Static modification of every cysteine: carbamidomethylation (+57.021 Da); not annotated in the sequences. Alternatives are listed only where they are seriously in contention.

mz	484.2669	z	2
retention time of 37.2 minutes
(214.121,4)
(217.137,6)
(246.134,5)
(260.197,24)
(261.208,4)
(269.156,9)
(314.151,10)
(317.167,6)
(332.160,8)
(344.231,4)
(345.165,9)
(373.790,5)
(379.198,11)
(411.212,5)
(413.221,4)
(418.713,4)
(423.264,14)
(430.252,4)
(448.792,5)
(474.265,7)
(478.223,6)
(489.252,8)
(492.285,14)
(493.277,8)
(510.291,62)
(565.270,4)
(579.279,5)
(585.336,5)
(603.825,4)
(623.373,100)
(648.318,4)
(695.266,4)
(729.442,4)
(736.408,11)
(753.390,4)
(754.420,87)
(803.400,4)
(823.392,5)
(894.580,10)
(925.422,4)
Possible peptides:
1) GGVMISYKL [almost certain, 99%]
PTMs: none; Elemental formula: C44H74N10O12S; Calculated mass: 966.5208 Da; Precursor mass error: -1.6 ppm; Bonds covered: 6 of 8; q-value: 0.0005; Residues the ladder does not order: G1-V3
Identified fragments: {"b3": 214.12, "y2": 260.20, "a4": 317.17, "b4": 345.17, "int. SYK": 379.20, "b8^2": 418.71, "y3": 423.26, "y4-18": 492.29, "y4": 510.29, "y5": 623.37, "y6-18": 736.41, "y6": 754.42}

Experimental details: Organism(s): Flavobacterium johnsoniae. Peptides were generated by digestion with trypsin. Tandem mass spectra were obtained on timsTOF Pro.